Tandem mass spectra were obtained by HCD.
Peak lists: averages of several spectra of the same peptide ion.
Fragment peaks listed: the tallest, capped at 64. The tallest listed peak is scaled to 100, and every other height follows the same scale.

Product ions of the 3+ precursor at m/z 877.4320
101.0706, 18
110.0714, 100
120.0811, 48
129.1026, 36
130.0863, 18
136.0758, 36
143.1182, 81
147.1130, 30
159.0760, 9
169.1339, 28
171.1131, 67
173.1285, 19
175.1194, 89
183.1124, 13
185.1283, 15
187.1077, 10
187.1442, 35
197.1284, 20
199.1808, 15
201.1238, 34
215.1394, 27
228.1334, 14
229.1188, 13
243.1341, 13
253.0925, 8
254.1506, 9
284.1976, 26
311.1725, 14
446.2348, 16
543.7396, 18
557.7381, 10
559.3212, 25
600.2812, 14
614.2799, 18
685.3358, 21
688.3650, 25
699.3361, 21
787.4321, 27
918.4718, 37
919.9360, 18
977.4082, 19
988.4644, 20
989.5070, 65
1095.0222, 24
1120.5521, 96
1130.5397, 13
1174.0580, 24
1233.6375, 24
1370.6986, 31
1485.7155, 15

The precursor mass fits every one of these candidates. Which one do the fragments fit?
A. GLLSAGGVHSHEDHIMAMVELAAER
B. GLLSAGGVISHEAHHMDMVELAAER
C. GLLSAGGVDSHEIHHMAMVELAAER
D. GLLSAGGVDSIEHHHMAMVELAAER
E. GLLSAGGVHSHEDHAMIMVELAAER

(A)

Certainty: 0.99
Annotated peaks: 110.07 H immonium; 1120.55 y10+; 175.12 y1+; 143.12 a2+; 171.11 b2+; 989.51 y9+; 918.47 y8+; 201.12 internal LS; 1370.70 y12+; 215.14 internal EL-CO; 787.43 y7+; 284.20 b3+; 688.37 y6+; 559.32 y5+; 1233.64 y11+; 1174.06 y22++; 1095.02 y20++; 699.34 b14++; 988.46 y17++; 173.13 internal LS-CO; 919.94 y16++; 446.23 y4+; 1485.72 y13+; 185.13 internal LA; 243.13 internal EL; 229.12 internal VE; 1130.54 y21++; 183.11 internal LS-H2O; 159.08 internal SA; 253.09 internal DH